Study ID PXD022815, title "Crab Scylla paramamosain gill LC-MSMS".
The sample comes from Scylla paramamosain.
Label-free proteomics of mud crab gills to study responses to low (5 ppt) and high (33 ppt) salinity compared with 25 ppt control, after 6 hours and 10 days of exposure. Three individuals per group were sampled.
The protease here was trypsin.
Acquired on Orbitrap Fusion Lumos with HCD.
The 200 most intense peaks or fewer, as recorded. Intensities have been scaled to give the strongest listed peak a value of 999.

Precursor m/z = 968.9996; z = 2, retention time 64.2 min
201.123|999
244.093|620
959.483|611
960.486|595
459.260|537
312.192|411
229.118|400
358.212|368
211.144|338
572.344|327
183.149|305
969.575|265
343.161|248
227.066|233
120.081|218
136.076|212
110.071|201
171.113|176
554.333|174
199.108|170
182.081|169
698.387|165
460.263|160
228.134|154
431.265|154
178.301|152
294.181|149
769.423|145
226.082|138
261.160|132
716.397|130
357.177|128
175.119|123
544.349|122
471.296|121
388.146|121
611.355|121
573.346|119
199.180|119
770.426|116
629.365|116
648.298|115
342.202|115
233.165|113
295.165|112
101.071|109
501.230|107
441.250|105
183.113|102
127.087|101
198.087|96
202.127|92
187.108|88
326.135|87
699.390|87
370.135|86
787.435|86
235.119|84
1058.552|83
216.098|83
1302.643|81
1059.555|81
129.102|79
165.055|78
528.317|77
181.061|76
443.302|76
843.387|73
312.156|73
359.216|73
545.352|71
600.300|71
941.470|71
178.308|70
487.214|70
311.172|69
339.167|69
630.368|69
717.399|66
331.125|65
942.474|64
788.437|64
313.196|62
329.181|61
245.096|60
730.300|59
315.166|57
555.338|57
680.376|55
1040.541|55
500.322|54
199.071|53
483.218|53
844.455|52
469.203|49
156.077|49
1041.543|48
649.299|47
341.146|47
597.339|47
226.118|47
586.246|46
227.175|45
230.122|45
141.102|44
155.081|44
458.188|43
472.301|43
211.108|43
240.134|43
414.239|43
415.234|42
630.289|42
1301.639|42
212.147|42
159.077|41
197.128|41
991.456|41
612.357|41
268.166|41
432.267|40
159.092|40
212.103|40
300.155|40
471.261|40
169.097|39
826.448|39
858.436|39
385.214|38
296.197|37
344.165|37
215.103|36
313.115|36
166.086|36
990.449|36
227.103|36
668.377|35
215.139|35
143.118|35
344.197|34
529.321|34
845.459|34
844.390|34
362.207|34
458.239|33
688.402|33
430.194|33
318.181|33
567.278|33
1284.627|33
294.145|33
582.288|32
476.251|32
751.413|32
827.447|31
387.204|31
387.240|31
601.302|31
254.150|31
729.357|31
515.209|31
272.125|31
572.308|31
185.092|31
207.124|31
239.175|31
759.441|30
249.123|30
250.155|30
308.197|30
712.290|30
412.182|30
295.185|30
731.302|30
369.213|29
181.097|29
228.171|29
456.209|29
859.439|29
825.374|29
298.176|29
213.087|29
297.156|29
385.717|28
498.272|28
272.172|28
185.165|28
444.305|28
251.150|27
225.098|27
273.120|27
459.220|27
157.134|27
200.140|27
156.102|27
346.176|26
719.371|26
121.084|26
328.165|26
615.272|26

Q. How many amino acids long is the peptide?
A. 18 amino acid residues.

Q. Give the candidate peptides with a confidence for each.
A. TPIFLGSAGDVQDIIDLY, secure

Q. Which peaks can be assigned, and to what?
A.
182.081 → y_1
295.165 → y_2
199.108 → b_2
312.192 → b_3
459.260 → b_4
572.344 → b_5
629.365 → b_6
716.397 → b_7
787.435 → b_8
844.455 → b_9
959.483 → b_10
1058.552 → b_11
1301.639 → b_13
181.097 → b_2-H2O
294.181 → b_3-H2O
441.250 → b_4-H2O
554.333 → b_5-H2O
611.355 → b_6-H2O
698.387 → b_7-H2O
769.423 → b_8-H2O
826.448 → b_9-H2O
941.470 → b_10-H2O
1040.541 → b_11-H2O
171.113 → a_2
431.265 → a_4
544.349 → a_5
688.402 → a_7
759.441 → a_8
198.087 → internal-GSA-H2O
216.098 → internal-GSA
244.093 → internal-AGD
272.125 → internal-GDV
273.120 → internal-GSAG
318.181 → internal-FLG
329.181 → internal-LGSA
331.125 → internal-SAGD
342.202 → internal-DII
343.161 → internal-DVQ
357.177 → internal-QDI
358.212 → internal-PIF
458.188 → internal-DVQD
471.296 → internal-PIFL
528.317 → internal-PIFLG
101.071 → Imm-Q
120.081 → Imm-F
136.076 → Imm-Y
121.084 → Imm-F isotope
245.096 → internal-AGD isotope
295.185 → b_3-H2O isotope
313.196 → b_3 isotope
344.165 → internal-DVQ isotope
359.216 → internal-PIF isotope
432.267 → a_4 isotope
460.263 → b_4 isotope
472.301 → internal-PIFL isotope
529.321 → internal-PIFLG isotope
545.352 → a_5 isotope
555.338 → b_5-H2O isotope
573.346 → b_5 isotope
612.357 → b_6-H2O isotope
630.368 → b_6 isotope
699.390 → b_7-H2O isotope
717.399 → b_7 isotope
770.426 → b_8-H2O isotope
788.437 → b_8 isotope
827.447 → b_9-H2O isotope
845.459 → b_9 isotope
942.474 → b_10-H2O isotope
960.486 → b_10 isotope
1041.543 → b_11-H2O isotope
1059.555 → b_11 isotope